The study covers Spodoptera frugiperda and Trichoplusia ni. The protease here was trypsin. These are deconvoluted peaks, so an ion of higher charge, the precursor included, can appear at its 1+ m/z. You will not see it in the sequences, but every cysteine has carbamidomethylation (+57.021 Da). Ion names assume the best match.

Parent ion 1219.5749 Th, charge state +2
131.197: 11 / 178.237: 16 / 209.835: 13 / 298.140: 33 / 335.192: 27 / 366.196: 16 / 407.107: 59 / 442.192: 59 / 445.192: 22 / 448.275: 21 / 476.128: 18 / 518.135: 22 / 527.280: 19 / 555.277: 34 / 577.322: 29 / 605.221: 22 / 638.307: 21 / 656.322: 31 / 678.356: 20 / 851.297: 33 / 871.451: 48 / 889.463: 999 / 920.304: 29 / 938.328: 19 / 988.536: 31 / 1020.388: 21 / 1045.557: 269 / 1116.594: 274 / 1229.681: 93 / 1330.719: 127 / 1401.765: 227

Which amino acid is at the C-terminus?
Lysine (K).

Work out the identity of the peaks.
335.192 [y(3)], 448.275 [y(4)], 577.322 [y(5)], 889.463 [y(8)], 988.536 [y(9)], 1045.557 [y(10)], 1116.594 [y(11)], 1229.681 [y(12)], 1330.719 [y(13)], 1401.765 [y(14)], 445.192 [b(4)], 605.221 [b(5)], 851.297 [b(7)], 938.328 [b(8)], 871.451 [y(8)-H2O], 298.140 [b(3)-H2O], 920.304 [b(8)-H2O], 407.107 [CMD internal], 442.192 [PNTE internal], 555.277 [PNTEL internal]

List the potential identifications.
DSLECMDSVATLAGVPNTELTSK
Conf.: high
Close rivals: none

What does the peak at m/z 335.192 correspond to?
The signal at m/z 335.192 is annotated y(3): the last 3 residues (TSK), charge 1+.

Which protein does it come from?
Probable elongation factor 1-delta isoform X1 (LOC113496314, A0A7E5VSF0, Trichoplusia ni), residues 54 to 76.

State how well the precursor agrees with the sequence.
m/z (calc) = 1219.5749; error = 0.0 ppm.